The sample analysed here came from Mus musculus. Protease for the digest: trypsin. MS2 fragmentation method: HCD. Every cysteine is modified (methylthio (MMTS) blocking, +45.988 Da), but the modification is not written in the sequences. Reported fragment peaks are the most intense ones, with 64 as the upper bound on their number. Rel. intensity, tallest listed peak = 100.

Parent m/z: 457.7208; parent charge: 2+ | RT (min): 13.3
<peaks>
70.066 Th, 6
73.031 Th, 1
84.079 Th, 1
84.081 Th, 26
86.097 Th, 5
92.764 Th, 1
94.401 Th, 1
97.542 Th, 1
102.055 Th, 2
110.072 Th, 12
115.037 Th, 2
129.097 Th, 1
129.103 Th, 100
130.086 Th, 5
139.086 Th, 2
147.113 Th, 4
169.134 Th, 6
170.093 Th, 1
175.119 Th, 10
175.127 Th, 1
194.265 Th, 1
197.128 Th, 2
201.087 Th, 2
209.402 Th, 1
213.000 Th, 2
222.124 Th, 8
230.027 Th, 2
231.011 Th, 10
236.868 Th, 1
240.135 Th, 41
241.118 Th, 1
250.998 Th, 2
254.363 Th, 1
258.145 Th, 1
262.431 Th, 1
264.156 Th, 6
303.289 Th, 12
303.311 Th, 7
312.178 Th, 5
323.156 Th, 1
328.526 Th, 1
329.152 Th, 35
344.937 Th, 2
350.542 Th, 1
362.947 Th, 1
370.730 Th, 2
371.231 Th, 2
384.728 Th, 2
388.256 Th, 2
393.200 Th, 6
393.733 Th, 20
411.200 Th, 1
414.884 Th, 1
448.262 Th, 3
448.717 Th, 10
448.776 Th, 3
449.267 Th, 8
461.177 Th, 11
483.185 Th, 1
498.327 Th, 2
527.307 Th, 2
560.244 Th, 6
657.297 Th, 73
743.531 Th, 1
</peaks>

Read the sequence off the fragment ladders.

Since the precursor at m/z 457.7208 has charge 2+, its neutral mass is 913.427 Da.

Stepping through the y ions from the C-terminus, beginning from water plus a proton (19.018):
y1 175.119: +156.101 = R
y2 312.178: +137.059 = H
y3 461.177: +148.999 = C(+45.99)
y4 560.244: +99.067 = V
y5 657.297: +97.053 = P
Delta mass, final y ion to intact peptide (MH+): 257.14 = maybe E + K, or R + T; order not shown

Together the steps give {257.14}PVCHR, with each open stretch written as its mass.

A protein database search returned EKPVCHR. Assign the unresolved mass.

257.14: EK, 257.138 by calculation
Calculated mass 913.426 Da; observed 913.427 Da.

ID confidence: 99%
Labelled peaks:
70.066 → imm. P
84.081 → imm. K-NH3
102.055 → a1+
110.072 → imm. H
169.134 → internal-PV-CO
175.119 → y1+
197.128 → internal-PV
240.135 → b2-H2O+
241.118 → b2-NH3+
258.145 → b2+
312.178 → y2+
329.152 → y5++
393.200 → y6++
448.717 → p-H2O++
461.177 → y3+
483.185 → internal-PVCH
560.244 → y4+
657.297 → y5+